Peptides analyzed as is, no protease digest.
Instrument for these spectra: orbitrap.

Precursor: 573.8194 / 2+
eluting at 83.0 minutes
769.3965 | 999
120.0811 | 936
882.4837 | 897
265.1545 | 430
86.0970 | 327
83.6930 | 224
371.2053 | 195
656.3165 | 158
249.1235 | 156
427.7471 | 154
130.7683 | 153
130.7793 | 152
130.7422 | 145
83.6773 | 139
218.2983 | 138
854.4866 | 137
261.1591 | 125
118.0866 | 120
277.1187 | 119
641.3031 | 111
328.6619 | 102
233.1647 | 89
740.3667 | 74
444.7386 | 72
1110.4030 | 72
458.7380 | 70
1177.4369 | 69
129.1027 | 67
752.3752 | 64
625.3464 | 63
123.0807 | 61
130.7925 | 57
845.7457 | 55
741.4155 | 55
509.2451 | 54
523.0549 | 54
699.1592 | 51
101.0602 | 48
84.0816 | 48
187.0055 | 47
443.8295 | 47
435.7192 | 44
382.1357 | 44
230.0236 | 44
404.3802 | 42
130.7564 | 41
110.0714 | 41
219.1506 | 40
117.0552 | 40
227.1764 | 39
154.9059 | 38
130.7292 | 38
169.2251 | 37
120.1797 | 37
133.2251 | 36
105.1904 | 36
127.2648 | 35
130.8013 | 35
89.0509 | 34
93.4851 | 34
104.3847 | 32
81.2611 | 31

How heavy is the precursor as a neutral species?
M = (m/z − 1.00728) × 2 = 1145.624 Da.

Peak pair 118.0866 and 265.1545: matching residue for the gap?
The match is phenylalanine (F): gap 147.0679, residue mass 147.0684.

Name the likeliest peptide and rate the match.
{"KENHFLIFV": 0.99}

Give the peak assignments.
ion	m/z
b6	769.3965
imm(F)	120.0811
b7	882.4837
y2	265.1545
imm(L/I)	86.0970
b5	656.3165
a7	854.4866
int FL	261.1591
y1	118.0866
b5^2	328.6619
int FL-CO	233.1647
b6-NH3	752.3752
b4	509.2451
imm(K-NH3)	84.0816
imm(H)	110.0714
int LI	227.1764

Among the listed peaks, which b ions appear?
b4, b5, b6 and b7.

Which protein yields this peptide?
Schlafen family member 5 (SLFN5, Q08AF3), residues 91 to 99.

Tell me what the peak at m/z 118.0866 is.
The ion y1 gives the peak at m/z 118.0866; it corresponds to the last residue (V), charge 1+.